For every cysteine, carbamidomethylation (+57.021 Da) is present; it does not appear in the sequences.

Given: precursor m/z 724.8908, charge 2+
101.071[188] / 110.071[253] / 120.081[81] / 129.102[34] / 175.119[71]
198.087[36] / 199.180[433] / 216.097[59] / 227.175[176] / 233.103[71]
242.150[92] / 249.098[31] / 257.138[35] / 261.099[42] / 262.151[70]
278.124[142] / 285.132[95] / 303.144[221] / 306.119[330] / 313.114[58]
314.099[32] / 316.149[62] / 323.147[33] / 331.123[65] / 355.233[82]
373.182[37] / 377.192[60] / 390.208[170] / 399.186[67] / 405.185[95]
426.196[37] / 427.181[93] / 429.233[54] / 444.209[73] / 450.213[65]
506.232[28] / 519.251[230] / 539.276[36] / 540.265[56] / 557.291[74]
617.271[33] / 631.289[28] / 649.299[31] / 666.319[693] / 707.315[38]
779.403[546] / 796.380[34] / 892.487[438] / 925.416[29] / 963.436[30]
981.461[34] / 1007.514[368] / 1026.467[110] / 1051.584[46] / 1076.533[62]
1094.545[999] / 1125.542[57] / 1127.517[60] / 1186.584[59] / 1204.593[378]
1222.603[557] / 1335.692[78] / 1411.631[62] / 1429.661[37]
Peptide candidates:
#1 ILQSDLLFEQSR, 0.99
Molecular formula: C64H105N17O21
Monoisotopic mass: 1447.7671 Da
Mass error: -0.0 ppm
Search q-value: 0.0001
Measured neutral mass: 1447.767 Da
Assignments: 101.071 (Imm-Q); 120.081 (Imm-F); 175.119 (y1); 198.087 (internal-QS-H2O); 199.180 (a2); 216.097 (internal-QS); 227.175 (b2); 242.150 (internal-LQ); 262.151 (y2); 313.114 (internal-QSD-H2O); 316.149 (internal-SDL); 331.123 (internal-QSD); 355.233 (b3); 373.182 (y3-NH3); 390.208 (y3); 429.233 (internal-SDLL); 444.209 (internal-LQSD); 519.251 (y4); 539.276 (b5-H2O); 540.265 (b5-NH3); 557.291 (b5); 649.299 (y5-NH3); 666.319 (y5); 779.403 (y6); 892.487 (y7); 1007.514 (y8); 1076.533 (y9-H2O); 1094.545 (y9); 1204.593 (y10-H2O); 1222.603 (y10); 1335.692 (y11)

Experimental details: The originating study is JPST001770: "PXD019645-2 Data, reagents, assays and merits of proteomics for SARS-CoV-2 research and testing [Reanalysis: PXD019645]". For digestion, trypsin was used. Spectra were acquired on Orbitrap Fusion Lumos.